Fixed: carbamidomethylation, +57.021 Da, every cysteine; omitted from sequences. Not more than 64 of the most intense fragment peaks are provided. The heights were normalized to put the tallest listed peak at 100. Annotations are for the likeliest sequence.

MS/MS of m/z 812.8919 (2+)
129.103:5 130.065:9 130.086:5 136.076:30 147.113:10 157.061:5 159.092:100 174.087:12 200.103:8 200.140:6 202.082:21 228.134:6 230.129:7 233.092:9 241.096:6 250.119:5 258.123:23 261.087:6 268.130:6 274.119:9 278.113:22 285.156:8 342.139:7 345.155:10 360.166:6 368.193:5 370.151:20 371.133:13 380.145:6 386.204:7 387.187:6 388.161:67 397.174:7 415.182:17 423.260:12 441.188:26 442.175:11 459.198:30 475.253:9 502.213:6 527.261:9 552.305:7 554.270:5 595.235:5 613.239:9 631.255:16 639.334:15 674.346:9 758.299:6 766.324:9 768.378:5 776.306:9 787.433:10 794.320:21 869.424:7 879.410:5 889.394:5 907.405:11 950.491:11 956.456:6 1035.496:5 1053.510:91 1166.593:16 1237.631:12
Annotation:
m/z 147.113: y1
m/z 423.260: y3
m/z 552.305: y4
m/z 639.334: y5
m/z 768.378: y6
m/z 869.424: y7
m/z 956.456: y8
m/z 1053.510: y9
m/z 527.261: y9^2+
m/z 1166.593: y10
m/z 1237.631: y11
m/z 202.082: b2
m/z 388.161: b3
m/z 459.198: b4
m/z 129.103: y1-H2O
m/z 130.086: y1-NH3
m/z 1035.496: y9-H2O
m/z 370.151: b3-H2O
m/z 371.133: b3-NH3
m/z 441.188: b4-H2O
m/z 442.175: b4-NH3
m/z 554.270: b5-H2O
m/z 174.087: a2
m/z 360.166: a3
m/z 230.129: int. WA-CO
m/z 258.123: int. WA
m/z 274.119: int. SW
m/z 345.155: int. SWA
m/z 380.145: int. SEY
m/z 415.182: int. PSTE
m/z 502.213: int. PSTES
m/z 631.255: int. PSTESE
m/z 136.076: Imm-Y
m/z 159.092: Imm-W
Interpretation: NSWALPSTESEYIK - strong
Mods: none
Formula: C73H109N17O25
Mass error: -5.4 ppm
Matched intensity: 72%
Bond coverage: 11 of 13
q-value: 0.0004
Precursor neutral mass: 1623.769 Da
Stretches of unproven order: N1-S2, Y12-I13
Further peaks fit a co-eluting peptide: YNLGNLYLAQAQEK (2+, m/z 812.92): b2 278.113, y4 475.253, y6 674.346, y7 787.433, y8 950.491

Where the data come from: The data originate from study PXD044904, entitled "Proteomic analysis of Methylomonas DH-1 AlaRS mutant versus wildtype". Sample: Methylomonas sp. Experimental condition: strain: DH-1; material: cells; medium: nitrate mineral salts medium with 20% methane. The protease here was trypsin. Note that the data were acquired on Q Exactive Plus with HCD fragmentation.